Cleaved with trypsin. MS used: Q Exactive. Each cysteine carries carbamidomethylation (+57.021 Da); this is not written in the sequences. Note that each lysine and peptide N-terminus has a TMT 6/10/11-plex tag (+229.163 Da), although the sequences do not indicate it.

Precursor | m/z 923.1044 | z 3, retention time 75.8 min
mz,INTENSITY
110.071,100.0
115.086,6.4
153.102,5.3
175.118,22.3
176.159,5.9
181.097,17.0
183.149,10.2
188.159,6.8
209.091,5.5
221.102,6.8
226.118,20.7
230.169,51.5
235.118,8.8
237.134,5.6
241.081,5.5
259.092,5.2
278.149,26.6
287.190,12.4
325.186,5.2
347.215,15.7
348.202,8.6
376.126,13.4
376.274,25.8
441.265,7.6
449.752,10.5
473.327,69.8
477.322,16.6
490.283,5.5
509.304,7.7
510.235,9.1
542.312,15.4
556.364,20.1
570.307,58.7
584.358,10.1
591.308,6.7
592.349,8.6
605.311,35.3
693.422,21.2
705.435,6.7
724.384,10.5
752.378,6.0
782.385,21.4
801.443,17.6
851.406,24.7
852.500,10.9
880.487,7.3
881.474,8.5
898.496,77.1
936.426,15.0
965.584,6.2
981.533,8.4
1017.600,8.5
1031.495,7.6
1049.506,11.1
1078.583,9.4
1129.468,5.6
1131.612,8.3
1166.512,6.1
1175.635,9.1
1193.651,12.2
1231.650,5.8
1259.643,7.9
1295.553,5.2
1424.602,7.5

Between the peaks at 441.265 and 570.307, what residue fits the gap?
Subtraction gives 129.042, which matches the residue mass of glutamate (E) (129.043).

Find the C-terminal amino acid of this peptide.
The residue is arginine (R).

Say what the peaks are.
H immonium (110.071); y8 (898.496); b4 (570.307); cleaved tag (230.169); b7-H3PO4 (851.406); y1 (175.118); b6 (782.385); y7 (801.443); a4 (542.312); internal PPT(ph) (376.126); b1 (287.190); b9-H3PO4 (1049.506); y8++ (449.752); y10-H3PO4 (1078.583); y11-H3PO4 (1175.635); internal HP (235.118); internal PLH (348.202); y8-NH3 (881.474); y9-H3PO4 (981.533); b11-H3PO4 (1259.643); b3 (441.265); y8-H2O (880.487); y5 (591.308); b9-H2O (1129.468)

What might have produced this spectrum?
1) GPGEPDS(ph)PTPLHPPT(ph)PPILSTDR - highly likely
2) GPGEPDSPT(ph)PLHPPT(ph)PPILSTDR - less likely
Same sequence; the site is what is uncertain.

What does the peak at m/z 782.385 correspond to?
m/z 782.385 is due to b6, that is, the first 6 residues (GPGEPD), charge 1+.